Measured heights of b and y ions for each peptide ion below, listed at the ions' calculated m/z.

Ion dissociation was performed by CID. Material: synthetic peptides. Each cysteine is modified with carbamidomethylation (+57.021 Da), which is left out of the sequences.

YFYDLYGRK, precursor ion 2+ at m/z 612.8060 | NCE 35
303.214 10 y2
311.139 380 b2
318.695 30 y5++
360.235 160 y3
376.208 20 y6++
457.740 519 y7++
474.202 50 b3
523.299 480 y4
531.274 290 y8++
539.753 50 b8++
589.229 260 b4
636.383 589 y5
702.313 80 b5
751.410 490 y6
865.377 30 b6
914.473 999 y7
1061.542 40 y8
1078.499 100 b8

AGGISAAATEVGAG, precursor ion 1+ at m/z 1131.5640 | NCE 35
457.241 20 b6
528.278 51 b7
599.315 82 b8
604.294 31 y7
675.331 41 y8
700.362 51 b9
746.368 20 y9
829.405 306 b10
833.400 31 y10
928.473 805 b11
985.495 347 b12
1003.505 20 y12
1056.532 999 b13

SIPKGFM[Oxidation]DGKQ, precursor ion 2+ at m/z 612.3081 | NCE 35
332.193 40 y3
447.220 10 y4
512.250 999 y9++
539.273 30 b10++
594.255 40 y5
798.345 60 y7
892.423 50 b8
1023.493 110 y9
1077.540 70 b10

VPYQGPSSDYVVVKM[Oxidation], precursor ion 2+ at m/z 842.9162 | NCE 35
294.148 240 y2
360.192 50 b3
393.217 300 y3
488.250 130 b4
492.285 210 y4
545.272 80 b5
570.784 10 y10++
591.353 40 y5
599.295 30 y11++
663.324 80 y12++
729.357 40 b7
744.856 230 y13++
754.417 380 y6
793.382 779 y14++
816.389 90 b8
869.444 70 y7
931.416 470 b9
956.476 50 y8
1043.508 40 y9
1094.479 260 b10
1140.561 260 y10
1193.547 659 b11
1197.582 699 y11
1292.616 809 b12
1325.641 50 y12
1391.684 999 b13
1488.704 70 y13
1519.779 70 b14

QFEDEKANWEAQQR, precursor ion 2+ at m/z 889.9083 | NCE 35
502.273 999 y4
520.204 200 b4
565.789 100 y9++
630.310 699 y10++
631.316 799 y5
649.246 200 b5
674.794 100 b11++
687.823 500 y11++
777.341 100 b6
802.852 400 b13++
817.395 500 y6
931.438 500 y7
1002.475 799 y8
1130.570 300 y9
1259.613 500 y10
1374.640 100 y11

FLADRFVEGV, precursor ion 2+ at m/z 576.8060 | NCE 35
175.108 90 y2
261.160 310 b2
304.150 210 y3
332.197 70 b3
403.219 90 y4
411.211 30 y7++
425.235 40 b7++
447.224 80 b4
489.756 390 b8++
503.272 30 y9++
518.267 440 b9++
550.287 50 y5
603.325 80 b5
706.388 40 y6
750.393 110 b6
821.415 140 y7
849.462 919 b7
892.452 999 y8
978.504 589 b8
1005.536 30 y9
1035.526 100 b9

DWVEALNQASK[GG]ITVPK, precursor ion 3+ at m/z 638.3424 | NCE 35
244.166 90 y2
302.114 290 b2
343.234 20 y3
400.255 10 y6++
401.182 100 b3
443.771 30 y7++
444.282 50 y4
479.290 30 y8++
530.225 50 b4
543.319 10 y9++
557.366 50 y5
600.341 210 y10++
601.262 140 b5
656.883 150 y11++
692.401 260 y12++
714.346 50 b6
735.373 10 b12++
756.923 999 y13++
785.897 20 b13++
799.504 20 y6
806.457 859 y14++
835.431 20 b14++
883.957 10 b15++
886.536 20 y7
956.447 20 b8
957.573 30 y8
1027.484 10 b9

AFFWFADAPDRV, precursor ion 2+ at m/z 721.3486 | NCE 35
219.113 20 b2
274.187 50 y2
366.181 130 b3
486.267 999 y4
538.762 50 y9++
552.261 210 b4
557.304 370 y5
612.296 410 y10++
662.809 480 b11++
672.331 450 y6
685.830 40 y11++
699.329 500 b5
743.368 460 y7
770.366 320 b6
885.393 250 b7
890.437 599 y8
956.430 639 b8
1076.516 240 y9
1168.510 50 b10
1223.584 90 y10
1324.611 10 b11

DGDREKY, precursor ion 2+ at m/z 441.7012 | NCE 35
173.056 20 b2
182.081 120 y1
288.083 20 b3
298.164 70 y4++
310.176 40 y2
351.164 80 b6++
355.677 20 y5++
384.188 999 y6++
573.226 90 b5
595.320 40 y4
701.321 170 b6

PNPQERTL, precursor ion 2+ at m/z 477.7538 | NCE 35
212.103 400 b2
361.683 10 b6++
372.206 260 y6++
389.251 60 y3
412.206 40 b7++
429.227 70 y7++
518.293 50 y4
566.257 10 b5
646.352 30 y5
743.405 999 y6
857.448 30 y7

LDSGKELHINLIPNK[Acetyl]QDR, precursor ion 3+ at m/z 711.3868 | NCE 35
229.118 20 b2
316.150 20 b3
400.206 110 y6++
418.204 20 y3
440.730 50 b8++
456.749 20 y7++
497.272 90 b9++
501.267 20 b5
513.291 10 y8++
554.293 130 b10++
588.310 50 y4
610.835 380 b11++
626.854 40 y10++
630.309 60 b6
667.377 569 b12++
695.383 40 y11++
702.353 340 y5
743.393 60 b7
751.926 40 y12++
772.925 10 b14++
799.406 999 y6
816.447 30 y13++
857.978 20 b15++
880.452 80 b8
909.005 120 y15++
912.490 120 y7
952.521 100 y16++
979.521 30 b17++
993.536 70 b9
1010.035 20 y17++
1025.574 40 y8
1107.579 20 b10
1139.617 80 y9
1220.663 20 b11
1333.747 50 b12